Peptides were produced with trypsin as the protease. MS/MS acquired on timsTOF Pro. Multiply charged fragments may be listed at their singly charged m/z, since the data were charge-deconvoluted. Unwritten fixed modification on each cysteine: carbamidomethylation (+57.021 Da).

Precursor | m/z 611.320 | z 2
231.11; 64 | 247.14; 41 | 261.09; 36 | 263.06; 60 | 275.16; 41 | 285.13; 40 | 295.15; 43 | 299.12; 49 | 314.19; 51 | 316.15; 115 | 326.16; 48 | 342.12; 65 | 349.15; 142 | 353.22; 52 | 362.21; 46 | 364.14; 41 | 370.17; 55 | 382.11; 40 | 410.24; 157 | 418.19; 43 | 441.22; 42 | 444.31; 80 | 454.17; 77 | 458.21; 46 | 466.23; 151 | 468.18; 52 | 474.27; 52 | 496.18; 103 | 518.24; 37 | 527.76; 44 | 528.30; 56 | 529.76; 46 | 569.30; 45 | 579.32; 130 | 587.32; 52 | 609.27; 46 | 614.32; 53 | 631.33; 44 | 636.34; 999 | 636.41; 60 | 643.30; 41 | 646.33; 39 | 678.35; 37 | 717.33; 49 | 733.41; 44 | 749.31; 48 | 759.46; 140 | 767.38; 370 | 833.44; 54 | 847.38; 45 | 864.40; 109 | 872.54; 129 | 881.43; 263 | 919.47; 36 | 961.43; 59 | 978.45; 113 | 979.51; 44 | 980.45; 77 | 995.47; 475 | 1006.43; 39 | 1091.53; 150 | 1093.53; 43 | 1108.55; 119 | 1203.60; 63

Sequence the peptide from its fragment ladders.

For the precursor at m/z 611.320 in charge state 2+, the neutral mass is 1220.625 Da.

Start at 19.018 (water plus a proton) and follow the y series from the C-terminus:
y ion 466.23: +447.21 = a gap, left open
y ion 579.32: +113.09 = L/I
y ion 636.34: +57.02 = G
y ion 767.38: +131.04 = M
y ion 881.43: +114.05 = N
y ion 995.47: +114.04 = N
y ion 1108.55: +113.08 = L/I
From the final y ion to the whole peptide (MH+): 113.08 = L/I

From these steps alone: LLNNMGL<447.21>. I and L are not distinguished.

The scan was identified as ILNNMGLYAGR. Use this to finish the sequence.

YAGR weighs 447.223, for the gap of 447.21.
Its calculated mass is 1220.634 Da, and the precursor gives 1220.625.

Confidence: 0.99
Peak assignments:
ion	m/z
y4	466.23
y5	579.32
y6	636.34
y7	767.38
y8	881.43
y8++	441.22
y9	995.47
y10	1108.55
b8	919.47
y8-NH3	864.40
y9-NH3	978.45
y10-NH3	1091.53